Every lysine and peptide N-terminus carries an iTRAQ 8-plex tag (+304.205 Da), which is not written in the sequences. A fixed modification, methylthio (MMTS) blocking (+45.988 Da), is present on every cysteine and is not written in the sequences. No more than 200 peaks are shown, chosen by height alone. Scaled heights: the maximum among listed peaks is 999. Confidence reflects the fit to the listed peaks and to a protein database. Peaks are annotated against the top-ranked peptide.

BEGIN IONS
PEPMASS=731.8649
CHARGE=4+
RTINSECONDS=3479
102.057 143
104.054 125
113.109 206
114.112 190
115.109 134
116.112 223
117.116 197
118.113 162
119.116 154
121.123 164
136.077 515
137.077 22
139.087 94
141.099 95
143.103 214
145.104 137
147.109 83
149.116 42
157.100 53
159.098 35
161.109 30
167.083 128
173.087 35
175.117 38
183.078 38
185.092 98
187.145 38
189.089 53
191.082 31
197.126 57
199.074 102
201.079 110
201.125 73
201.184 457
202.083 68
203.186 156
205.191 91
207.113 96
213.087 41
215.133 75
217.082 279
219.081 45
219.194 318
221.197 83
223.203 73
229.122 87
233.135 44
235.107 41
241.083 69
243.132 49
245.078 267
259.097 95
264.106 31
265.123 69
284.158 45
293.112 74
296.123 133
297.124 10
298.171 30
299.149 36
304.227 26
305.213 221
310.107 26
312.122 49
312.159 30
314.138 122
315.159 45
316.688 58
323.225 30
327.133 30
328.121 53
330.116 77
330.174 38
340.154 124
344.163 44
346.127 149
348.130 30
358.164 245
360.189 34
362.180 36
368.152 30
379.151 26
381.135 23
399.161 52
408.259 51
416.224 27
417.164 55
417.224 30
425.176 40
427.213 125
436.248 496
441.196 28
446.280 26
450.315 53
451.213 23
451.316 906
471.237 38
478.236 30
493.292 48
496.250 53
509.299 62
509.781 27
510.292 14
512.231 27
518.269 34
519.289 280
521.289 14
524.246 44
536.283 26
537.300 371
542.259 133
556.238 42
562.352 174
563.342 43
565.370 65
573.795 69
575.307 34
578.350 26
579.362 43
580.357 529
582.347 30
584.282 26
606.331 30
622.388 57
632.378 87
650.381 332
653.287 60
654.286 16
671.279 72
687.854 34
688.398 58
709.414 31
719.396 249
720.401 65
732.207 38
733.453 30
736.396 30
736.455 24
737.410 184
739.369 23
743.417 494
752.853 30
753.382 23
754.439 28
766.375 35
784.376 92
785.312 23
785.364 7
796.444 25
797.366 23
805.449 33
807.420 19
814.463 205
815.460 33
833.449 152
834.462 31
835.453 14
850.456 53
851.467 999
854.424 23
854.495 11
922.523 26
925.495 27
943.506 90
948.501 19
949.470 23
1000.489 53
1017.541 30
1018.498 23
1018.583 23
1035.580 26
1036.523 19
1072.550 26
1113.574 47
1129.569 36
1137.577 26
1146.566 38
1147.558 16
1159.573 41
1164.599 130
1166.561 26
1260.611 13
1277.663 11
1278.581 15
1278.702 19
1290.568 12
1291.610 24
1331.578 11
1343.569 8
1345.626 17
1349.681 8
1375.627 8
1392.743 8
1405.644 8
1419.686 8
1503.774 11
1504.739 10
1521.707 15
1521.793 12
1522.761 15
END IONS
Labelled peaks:
* 451.316 = y1
* 580.357 = y2
* 743.417 = y3
* 814.463 = y4
* 943.506 = y5
* 1072.550 = y6
* 1159.573 = y7
* 436.248 = b1
* 537.300 = b2
* 650.381 = b3
* 737.410 = b4
* 851.467 = b5
* 948.501 = b6
* 1164.599 = b8
* 1277.663 = b9
* 1521.707 = b11
* 562.352 = y2-H2O
* 563.342 = y2-NH3
* 796.444 = y4-H2O
* 925.495 = y5-H2O
* 519.289 = b2-H2O
* 632.378 = b3-H2O
* 719.396 = b4-H2O
* 833.449 = b5-H2O
* 1017.541 = b7-H2O
* 1018.498 = b7-NH3
* 1146.566 = b8-H2O
* 408.259 = a1
* 509.299 = a2
* 622.388 = a3
* 709.414 = a4
* 185.092 = int PS
* 202.083 = int SN
* 207.113 = int AY-CO
* 217.082 = int SE
* 235.107 = int AY
* 243.132 = int EL
* 293.112 = int YE
* 104.054 = immonium M
* 136.077 = immonium Y
* 305.213 = whole tag
* 113.109 = reporter ion
* 114.112 = reporter ion
* 115.109 = reporter ion
* 116.112 = reporter ion
* 117.116 = reporter ion
* 118.113 = reporter ion
* 119.116 = reporter ion
* 121.123 = reporter ion
* 720.401 = b4-H2O 13C
* 815.460 = y4 13C
Proposed peptides:
#1 MTLSNPSELDELMSEEAYEK - 99%
Modified residues: only the fixed ones; Error: +0.4 ppm; Intensity explained: 54%; Backbone bonds with an ion: 16 of 19; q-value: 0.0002; Species: Homo sapiens; Measured neutral mass: 2923.430 Da

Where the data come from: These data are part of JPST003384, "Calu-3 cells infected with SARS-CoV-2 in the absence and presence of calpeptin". Taxonomy: Homo sapiens. Sample details: strain: Calu-3; material: cells. Cleaved with trypsin. Instrument | TripleTOF 5600.